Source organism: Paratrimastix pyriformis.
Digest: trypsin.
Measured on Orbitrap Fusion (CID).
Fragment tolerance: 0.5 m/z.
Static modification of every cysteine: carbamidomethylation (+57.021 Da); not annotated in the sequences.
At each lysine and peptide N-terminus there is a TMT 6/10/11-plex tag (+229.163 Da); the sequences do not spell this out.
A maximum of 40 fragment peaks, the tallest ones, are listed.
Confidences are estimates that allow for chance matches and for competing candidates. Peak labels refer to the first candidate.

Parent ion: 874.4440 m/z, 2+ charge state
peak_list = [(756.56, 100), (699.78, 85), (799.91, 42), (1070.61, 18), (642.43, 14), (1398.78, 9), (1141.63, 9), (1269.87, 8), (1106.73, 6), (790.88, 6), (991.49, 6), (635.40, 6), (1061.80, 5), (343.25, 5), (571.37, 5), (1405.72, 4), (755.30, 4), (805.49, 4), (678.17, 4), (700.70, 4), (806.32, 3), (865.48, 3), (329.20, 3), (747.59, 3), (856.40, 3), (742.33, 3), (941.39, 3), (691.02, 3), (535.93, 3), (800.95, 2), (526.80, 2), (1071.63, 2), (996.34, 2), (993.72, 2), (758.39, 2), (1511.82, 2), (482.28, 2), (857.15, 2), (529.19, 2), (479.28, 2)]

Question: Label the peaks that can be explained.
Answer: b1 at 343.25, y4 at 479.28, b3 at 642.43, precursor-H2O^2+ at 865.48, y9 at 991.49, b7 at 1070.61, b7 isotope at 1071.63, b8 at 1141.63, b9 at 1269.87, b10 at 1398.78, y12 at 1405.72, b11 at 1511.82

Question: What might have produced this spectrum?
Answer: IWLDPSEAQEISM
Certainty: 0.99

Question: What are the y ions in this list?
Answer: y4, y9 and y12.

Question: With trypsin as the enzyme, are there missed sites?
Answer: Zero.

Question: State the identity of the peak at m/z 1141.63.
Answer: Ion b8 is the peak at m/z 1141.63: the first 8 residues (IWLDPSEA), charge 1+.